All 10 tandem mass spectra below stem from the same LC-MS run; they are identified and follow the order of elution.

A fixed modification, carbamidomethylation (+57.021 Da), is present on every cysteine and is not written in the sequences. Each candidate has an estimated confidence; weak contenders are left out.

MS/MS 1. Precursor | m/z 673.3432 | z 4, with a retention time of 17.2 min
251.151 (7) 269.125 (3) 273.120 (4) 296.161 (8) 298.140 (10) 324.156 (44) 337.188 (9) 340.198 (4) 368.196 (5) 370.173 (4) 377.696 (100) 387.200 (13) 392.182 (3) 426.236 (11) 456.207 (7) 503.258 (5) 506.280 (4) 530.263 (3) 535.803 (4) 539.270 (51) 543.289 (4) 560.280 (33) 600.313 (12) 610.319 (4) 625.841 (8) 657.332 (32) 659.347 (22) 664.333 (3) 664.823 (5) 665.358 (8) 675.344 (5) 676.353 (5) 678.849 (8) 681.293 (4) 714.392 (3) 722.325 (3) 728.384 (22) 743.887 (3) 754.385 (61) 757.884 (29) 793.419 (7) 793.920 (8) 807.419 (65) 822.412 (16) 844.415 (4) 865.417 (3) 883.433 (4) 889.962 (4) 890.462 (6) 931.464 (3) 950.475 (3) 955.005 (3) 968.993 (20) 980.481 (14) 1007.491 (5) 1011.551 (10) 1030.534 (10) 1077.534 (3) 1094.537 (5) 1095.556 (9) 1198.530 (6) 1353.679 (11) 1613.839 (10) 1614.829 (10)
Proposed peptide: SAPEAKPSSARPTAYVPPEPGGGVPDR
Confidence in the match: strong, 90%
Other candidates: -
Formula: C117H184N34O39; Cleavages seen: 11 of 26; Observed mass: 2689.344 Da; Order not shown by the fragments: S1-A5, K6-A14, G23-V24, P25-R27
Explained peaks:
* 387.200 = y3
* 543.289 = y5
* 600.313 = y6
* 657.332 = y7
* 754.385 = y8
* 377.696 = y8++
* 883.433 = y9
* 980.481 = y10
* 1077.534 = y11
* 539.270 = y11++
* 456.207 = b5
* 676.353 = b14++
* 757.884 = b15++
* 1613.839 = b16
* 807.419 = b16++
* 968.993 = b19++
* 273.120 = y2-NH3
* 370.173 = y3-NH3
* 865.417 = y9-H2O
* 530.263 = y11-H2O++
* 664.333 = b7-NH3
* 1094.537 = b23-NH3++
* 269.125 = PGGG internal
* 298.140 = APE internal
* 324.156 = PPE internal
* 368.196 = PGGGV internal
* 426.236 = PEAK internal
* 610.319 = PEAKPS internal
* 1614.829 = b16 isotope

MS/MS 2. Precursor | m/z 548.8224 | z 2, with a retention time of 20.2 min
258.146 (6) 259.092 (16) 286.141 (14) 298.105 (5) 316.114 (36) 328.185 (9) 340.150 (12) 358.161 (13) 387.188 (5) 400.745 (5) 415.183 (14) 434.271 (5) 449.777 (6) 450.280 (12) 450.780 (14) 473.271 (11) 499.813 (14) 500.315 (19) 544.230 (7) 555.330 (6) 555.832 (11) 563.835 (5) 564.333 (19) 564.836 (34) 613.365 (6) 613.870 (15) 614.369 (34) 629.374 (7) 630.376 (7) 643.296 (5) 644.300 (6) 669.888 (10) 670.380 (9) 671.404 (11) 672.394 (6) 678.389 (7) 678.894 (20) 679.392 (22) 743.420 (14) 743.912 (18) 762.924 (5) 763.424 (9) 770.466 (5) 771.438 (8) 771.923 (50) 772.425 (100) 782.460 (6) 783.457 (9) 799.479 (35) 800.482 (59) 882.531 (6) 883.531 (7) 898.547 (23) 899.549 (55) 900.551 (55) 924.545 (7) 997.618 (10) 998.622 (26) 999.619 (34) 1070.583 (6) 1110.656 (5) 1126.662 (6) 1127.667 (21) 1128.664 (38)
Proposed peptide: ATGPVNPSLIK
Confidence in the match: strong, 90%
Other candidates: -
Formula: C49H85N13O15; Cleavages seen: 4 of 10; Observed mass: 1095.630 Da; Order not shown by the fragments: A1-T2, N6-K11
Explained peaks:
* 671.404 = y6
* 770.466 = y7
* 434.271 = y8++
* 924.545 = y9
Probable second peptide in the scan: VGEEVEVVGLRPTQK (3+), giving b3 286.141, b4 415.183, y4 473.271, y5 629.374, b6 643.296, y7 799.479, y8 898.547, y9 997.618, y10 1126.662

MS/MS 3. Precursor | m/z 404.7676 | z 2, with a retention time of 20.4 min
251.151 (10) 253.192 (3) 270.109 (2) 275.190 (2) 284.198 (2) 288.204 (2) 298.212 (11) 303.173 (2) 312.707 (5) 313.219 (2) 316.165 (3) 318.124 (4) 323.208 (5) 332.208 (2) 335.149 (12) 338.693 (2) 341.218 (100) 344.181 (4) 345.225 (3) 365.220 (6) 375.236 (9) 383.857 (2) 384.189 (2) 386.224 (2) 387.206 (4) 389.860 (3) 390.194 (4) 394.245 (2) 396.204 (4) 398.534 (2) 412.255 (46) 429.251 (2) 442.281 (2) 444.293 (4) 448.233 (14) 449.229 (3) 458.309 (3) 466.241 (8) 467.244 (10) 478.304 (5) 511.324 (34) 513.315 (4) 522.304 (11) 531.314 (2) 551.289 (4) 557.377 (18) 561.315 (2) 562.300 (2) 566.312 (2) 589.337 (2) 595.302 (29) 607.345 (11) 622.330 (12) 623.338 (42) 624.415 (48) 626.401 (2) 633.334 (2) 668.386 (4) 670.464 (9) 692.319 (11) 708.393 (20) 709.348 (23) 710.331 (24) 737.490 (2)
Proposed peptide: ALIVAPPK
Confidence in the match: very strong, 99%
Other candidates: -
Formula: C39H69N9O9; Cleavages seen: 5 of 7; Observed mass: 807.521 Da; Order not shown by the fragments: P6-K8
Explained peaks:
* 341.218 = y3
* 412.255 = y4
* 511.324 = y5
* 312.707 = y6++
* 737.490 = y7
* 298.212 = b3
* 323.208 = y3-H2O
* 394.245 = y4-H2O
* 284.198 = IVA internal
* 365.220 = VAPP internal

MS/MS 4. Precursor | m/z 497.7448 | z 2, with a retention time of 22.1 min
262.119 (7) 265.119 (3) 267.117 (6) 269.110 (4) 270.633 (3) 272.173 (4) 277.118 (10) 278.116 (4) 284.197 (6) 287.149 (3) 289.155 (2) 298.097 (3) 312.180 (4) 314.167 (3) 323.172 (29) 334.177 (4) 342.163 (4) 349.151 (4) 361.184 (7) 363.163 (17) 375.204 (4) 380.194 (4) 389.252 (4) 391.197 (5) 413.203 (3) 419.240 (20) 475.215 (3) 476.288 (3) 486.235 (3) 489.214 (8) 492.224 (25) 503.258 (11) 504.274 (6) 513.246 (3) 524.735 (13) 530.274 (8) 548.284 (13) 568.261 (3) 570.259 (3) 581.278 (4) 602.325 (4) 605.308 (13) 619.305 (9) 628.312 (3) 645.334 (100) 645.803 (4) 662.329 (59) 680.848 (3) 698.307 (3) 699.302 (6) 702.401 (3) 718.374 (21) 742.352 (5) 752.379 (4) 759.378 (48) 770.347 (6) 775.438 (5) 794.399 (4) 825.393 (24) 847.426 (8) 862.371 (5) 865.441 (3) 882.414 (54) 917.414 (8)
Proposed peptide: FEVDDLTR
Confidence in the match: strong, 90%
Other candidates: -
Formula: C43H67N11O16; Cleavages seen: 5 of 7; Observed mass: 993.475 Da; Order not shown by the fragments: L6-R8
Explained peaks:
* 389.252 = y3
* 504.274 = y4
* 619.305 = y5
* 718.374 = y6
* 847.426 = y7
* 277.118 = b2
Probable second peptide in the scan: LGYGIMDAR (2+), giving b3 334.177, y3 361.184, b4 391.197, y4 492.224, y5 605.308, y6 662.329, y7 825.393, y8 882.414

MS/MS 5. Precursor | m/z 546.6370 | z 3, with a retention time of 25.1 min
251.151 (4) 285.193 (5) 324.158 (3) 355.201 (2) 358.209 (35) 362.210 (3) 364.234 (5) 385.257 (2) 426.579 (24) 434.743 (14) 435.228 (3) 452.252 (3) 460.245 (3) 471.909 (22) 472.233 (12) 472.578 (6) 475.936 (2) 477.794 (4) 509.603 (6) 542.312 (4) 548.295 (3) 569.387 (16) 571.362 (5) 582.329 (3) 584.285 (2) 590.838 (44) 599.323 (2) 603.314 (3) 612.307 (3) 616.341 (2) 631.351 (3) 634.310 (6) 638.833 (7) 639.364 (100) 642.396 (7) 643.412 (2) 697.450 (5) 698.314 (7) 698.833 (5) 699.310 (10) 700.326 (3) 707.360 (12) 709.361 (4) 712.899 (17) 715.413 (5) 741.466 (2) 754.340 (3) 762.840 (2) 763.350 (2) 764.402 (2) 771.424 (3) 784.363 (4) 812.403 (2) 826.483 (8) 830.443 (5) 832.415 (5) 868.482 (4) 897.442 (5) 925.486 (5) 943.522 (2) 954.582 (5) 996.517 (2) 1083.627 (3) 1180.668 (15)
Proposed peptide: ADGARPDTLVAVSLPR
Confidence in the match: strong, 90%
Other candidates: -
Formula: C70H120N22O23; Cleavages seen: 5 of 15; Observed mass: 1636.889 Da; Order not shown by the fragments: A1-T8, V12-S13, L14-R16
Explained peaks:
* 385.257 = y3
* 571.362 = y5
* 642.396 = y6
* 741.466 = y7
* 784.363 = b8
* 897.442 = b9
* 996.517 = b10
Probable second peptide in the scan: TLFPPEKEQPALLR (3+), giving b3 362.210, y7 826.483, y8 954.582, y9 1083.627, y10 1180.668

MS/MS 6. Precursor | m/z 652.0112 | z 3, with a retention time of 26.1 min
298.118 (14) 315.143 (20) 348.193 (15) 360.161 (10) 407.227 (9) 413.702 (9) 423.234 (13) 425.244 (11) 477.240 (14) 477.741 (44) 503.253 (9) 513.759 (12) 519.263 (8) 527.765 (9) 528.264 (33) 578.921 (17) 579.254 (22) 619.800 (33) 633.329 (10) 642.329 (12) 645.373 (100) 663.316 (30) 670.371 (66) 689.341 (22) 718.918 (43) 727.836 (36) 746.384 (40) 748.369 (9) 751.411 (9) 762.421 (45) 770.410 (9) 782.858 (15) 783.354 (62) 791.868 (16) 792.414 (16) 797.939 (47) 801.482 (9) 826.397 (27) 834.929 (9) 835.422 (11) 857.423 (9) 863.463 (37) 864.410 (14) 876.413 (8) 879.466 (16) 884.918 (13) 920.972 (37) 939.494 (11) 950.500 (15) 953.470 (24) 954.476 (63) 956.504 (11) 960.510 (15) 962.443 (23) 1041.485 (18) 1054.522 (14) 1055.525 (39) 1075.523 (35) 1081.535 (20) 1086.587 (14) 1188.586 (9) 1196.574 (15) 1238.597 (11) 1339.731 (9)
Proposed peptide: IDMASPNPVLRDPPIYR
Confidence in the match: strong, 90%
Other candidates: -
Formula: C87H140N24O25S; Cleavages seen: 7 of 16; Observed mass: 1953.012 Da; Order not shown by the fragments: N7-D12, P13-R17
Explained peaks:
* 645.373 = y5
* 1339.731 = y11
* 670.371 = y11++
* 718.918 = y12++
* 762.421 = y13++
* 797.939 = y14++
* 863.463 = y15++
* 920.972 = y16++
* 360.161 = b3

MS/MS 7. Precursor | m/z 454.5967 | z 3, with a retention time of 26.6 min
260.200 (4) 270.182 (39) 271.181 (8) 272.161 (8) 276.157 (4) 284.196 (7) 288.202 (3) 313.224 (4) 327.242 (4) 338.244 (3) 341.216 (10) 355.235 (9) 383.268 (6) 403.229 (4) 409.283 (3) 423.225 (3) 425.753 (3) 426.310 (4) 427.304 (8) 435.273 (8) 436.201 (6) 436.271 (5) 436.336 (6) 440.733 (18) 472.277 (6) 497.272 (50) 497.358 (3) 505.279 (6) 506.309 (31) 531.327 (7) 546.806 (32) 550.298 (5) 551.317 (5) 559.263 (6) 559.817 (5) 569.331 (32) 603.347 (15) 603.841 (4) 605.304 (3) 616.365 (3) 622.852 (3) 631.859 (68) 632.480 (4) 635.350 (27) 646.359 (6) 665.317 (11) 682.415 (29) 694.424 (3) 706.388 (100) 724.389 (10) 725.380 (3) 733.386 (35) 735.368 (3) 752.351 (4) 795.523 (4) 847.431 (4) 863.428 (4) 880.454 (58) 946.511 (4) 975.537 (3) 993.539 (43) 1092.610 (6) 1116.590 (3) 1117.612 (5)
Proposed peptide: VGLVLFSDRVEK
Confidence in the match: very strong, 99%
Other candidates: -
Formula: C62H104N16O18; Cleavages seen: 9 of 11; Observed mass: 1360.768 Da; Order not shown by the fragments: R9-V10, E11-K12
Explained peaks:
* 276.157 = y2
* 531.327 = y4
* 646.359 = y5
* 733.386 = y6
* 880.454 = y7
* 440.733 = y7++
* 993.539 = y8
* 497.272 = y8++
* 1092.610 = y9
* 546.806 = y9++
* 603.347 = y10++
* 631.859 = y11++
* 270.182 = b3
* 863.428 = y7-NH3
* 975.537 = y8-H2O
* 622.852 = y11-H2O++
* 383.268 = GLVL internal
Probable second peptide in the scan: SLAEAFLR (2+), giving b3 272.161, y2 288.202, y3 435.273, y4 506.309, y5 635.350, y6 706.388

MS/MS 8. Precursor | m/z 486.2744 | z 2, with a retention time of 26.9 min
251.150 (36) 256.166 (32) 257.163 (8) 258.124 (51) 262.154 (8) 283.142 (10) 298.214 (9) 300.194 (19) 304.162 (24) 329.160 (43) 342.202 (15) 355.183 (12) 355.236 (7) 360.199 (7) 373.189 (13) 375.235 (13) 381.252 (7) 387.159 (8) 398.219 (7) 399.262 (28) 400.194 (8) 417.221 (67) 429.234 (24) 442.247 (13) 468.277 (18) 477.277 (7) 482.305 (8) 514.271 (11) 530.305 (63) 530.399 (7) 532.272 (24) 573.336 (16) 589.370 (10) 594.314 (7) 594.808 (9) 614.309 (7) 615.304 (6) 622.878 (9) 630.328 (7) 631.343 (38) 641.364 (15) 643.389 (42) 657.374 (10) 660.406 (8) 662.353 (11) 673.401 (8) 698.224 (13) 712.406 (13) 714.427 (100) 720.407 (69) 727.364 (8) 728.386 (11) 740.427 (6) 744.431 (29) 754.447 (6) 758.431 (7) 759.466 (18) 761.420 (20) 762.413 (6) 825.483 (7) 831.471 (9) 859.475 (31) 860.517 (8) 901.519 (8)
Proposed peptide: AWALLGGGAR
Confidence in the match: very strong, 99%
Other candidates: -
Formula: C44H70N14O11; Cleavages seen: 5 of 9; Observed mass: 970.534 Da; Order not shown by the fragments: A1-W2, G7-R10
Explained peaks:
* 360.199 = y4
* 417.221 = y5
* 530.305 = y6
* 643.389 = y7
* 714.427 = y8
* 258.124 = b2
* 329.160 = b3
* 442.247 = b4
* 400.194 = y5-NH3
* 298.214 = ALL internal
* 355.236 = ALLG internal

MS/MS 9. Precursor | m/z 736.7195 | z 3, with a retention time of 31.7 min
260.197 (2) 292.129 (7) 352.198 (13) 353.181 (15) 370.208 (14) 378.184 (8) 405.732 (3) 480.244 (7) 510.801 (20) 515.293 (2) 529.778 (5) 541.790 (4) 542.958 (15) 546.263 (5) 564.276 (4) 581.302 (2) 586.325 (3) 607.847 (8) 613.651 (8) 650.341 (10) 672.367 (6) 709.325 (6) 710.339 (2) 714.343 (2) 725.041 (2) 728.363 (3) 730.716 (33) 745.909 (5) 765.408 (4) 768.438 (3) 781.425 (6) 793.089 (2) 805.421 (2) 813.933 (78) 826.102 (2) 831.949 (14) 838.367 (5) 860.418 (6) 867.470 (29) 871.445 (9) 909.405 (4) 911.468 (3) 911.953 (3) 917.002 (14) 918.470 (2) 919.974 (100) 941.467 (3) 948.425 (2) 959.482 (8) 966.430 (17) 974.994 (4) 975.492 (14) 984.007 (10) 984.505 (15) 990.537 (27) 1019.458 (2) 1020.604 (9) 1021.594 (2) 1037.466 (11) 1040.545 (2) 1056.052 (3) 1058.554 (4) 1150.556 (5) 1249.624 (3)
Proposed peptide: QLQPDPWETLSERLPVGSR
Confidence in the match: very strong, 99%
Other candidates: -
Formula: C97H154N28O31; Cleavages seen: 9 of 18; Observed mass: 2207.137 Da; Order not shown by the fragments: T9-L14, P15-R19
Explained peaks:
* 515.293 = y5
* 607.847 = y11++
* 672.367 = y12++
* 765.408 = y13++
* 813.933 = y14++
* 871.445 = y15++
* 919.974 = y16++
* 613.651 = y16+++
* 984.007 = y17++
* 1040.545 = y18++
* 370.208 = b3
* 805.421 = y14-NH3++
* 911.468 = y16-NH3++
* 974.994 = y17-H2O++
* 975.492 = y17-NH3++
* 352.198 = b3-H2O
* 353.181 = b3-NH3
* 564.276 = b5-H2O
* 730.716 = precursor-H2O+++
* 714.343 = PWETLS internal
* 984.505 = y17++ isotope

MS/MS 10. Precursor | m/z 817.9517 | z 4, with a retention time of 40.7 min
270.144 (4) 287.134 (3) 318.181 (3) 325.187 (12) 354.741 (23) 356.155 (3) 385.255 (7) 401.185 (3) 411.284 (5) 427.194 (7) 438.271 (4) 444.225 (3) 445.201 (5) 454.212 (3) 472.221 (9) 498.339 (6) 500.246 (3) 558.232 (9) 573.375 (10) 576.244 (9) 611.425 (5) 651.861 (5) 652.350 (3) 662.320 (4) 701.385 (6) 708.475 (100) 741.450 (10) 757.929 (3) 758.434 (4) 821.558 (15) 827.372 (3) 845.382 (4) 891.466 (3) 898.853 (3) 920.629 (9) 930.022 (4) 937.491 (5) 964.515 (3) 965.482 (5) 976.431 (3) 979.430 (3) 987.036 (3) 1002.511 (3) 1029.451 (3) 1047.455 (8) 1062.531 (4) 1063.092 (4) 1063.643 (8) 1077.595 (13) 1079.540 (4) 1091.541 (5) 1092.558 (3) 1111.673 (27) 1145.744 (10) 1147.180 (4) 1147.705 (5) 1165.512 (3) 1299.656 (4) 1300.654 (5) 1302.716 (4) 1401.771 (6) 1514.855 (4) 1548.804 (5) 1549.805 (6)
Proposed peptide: GSAASAMPTAMAPPGLINKEDIPQVLPILPLR
Confidence in the match: strong, 90%
Other candidates: -
Formula: C146H246N38O42S2; Cleavages seen: 13 of 31; Observed mass: 3267.778 Da; Order not shown by the fragments: G1-A4, S5-A6, P8-A10, P13-I22, P23-Q24, P30-R32
Explained peaks:
* 385.255 = y3
* 498.339 = y4
* 611.425 = y5
* 708.475 = y6
* 354.741 = y6++
* 821.558 = y7
* 411.284 = y7++
* 920.629 = y8
* 1145.744 = y10
* 573.375 = y10++
* 1111.673 = y20++
* 741.450 = y20+++
* 1147.180 = y21++
* 287.134 = b4
* 445.201 = b6
* 576.244 = b7
* 845.382 = b10
* 976.431 = b11
* 1047.455 = b12
* 1062.531 = b22++
* 356.155 = b5-H2O
* 427.194 = b6-H2O
* 558.232 = b7-H2O
* 827.372 = b10-H2O
* 1029.451 = b12-H2O
* 270.144 = PTA internal
* 325.187 = PQV internal
* 401.185 = AMPT internal
* 438.271 = IPQV internal
* 472.221 = PTAMA internal

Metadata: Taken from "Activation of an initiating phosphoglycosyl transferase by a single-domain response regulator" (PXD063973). The biological source of the sample is Myxococcus xanthus DK 1622. Sample details: strain: DK1622 background; material: cells. Cleaved with trypsin. The peptide ions were fragmented by HCD; the mass spectrometer was Orbitrap Exploris 480.